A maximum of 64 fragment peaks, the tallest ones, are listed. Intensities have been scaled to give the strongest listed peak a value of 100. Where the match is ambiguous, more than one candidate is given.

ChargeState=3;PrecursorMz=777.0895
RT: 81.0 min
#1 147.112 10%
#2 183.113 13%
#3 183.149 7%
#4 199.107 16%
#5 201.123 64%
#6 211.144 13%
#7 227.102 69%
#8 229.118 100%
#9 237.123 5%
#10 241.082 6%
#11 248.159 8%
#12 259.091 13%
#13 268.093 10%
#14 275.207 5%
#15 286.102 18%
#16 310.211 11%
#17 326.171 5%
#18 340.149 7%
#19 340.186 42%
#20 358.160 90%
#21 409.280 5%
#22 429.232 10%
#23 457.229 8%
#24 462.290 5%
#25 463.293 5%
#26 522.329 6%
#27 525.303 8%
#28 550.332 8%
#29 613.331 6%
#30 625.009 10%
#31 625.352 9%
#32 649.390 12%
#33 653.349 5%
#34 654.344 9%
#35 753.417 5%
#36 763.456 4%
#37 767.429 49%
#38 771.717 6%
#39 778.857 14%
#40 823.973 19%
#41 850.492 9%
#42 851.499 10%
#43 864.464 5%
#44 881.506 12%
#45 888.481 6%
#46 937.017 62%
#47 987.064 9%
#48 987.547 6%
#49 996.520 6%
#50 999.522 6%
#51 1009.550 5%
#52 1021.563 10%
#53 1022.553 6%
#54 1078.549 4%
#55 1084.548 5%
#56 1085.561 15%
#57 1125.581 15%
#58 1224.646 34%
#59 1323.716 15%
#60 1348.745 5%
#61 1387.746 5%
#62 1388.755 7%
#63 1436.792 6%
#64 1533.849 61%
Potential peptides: {"VEEVPELPLVVEDKVESYKK": 0.99}
Stretches of unproven order: V1-E2, P5-E6, E12-D13, S17-Y18
Matched peaks: 147.112 [y1] | 275.207 [y2] | 525.303 [y4] | 654.344 [y5] | 753.417 [y6] | 881.506 [y7] | 1125.581 [y9] | 1224.646 [y10] | 1323.716 [y11] | 1436.792 [y12] | 1533.849 [y13] | 767.429 [y13^2] | 823.973 [y14^2] | 937.017 [y16^2] | 229.118 [b2] | 358.160 [b3] | 457.229 [b4] | 653.349 [y11-18^2] | 340.149 [b3-18] | 201.123 [a2] | 429.232 [a4] | 183.149 [int. LP-28] | 199.107 [int. PE-28] | 211.144 [int. LP] | 227.102 [int. PE] | 241.082 [int. EE-18] | 259.091 [int. EE] | 310.211 [int. PLV] | 326.171 [int. EVP] | 340.186 [int. PEL] | 409.280 [int. PLVV] | 649.390 [int. PELPLV]
Probably mixed in: DSTYSM(ox)SSTLTLTK (2+, m/z 775.87): 248.159 [y2] | 462.290 [y4] | 763.456 [y7] | 850.492 [y8] | 1084.548 [y10]

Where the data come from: Organism of origin: Rattus norvegicus. The sample was digested using trypsin. Note that the data were acquired on Q Exactive with HCD fragmentation.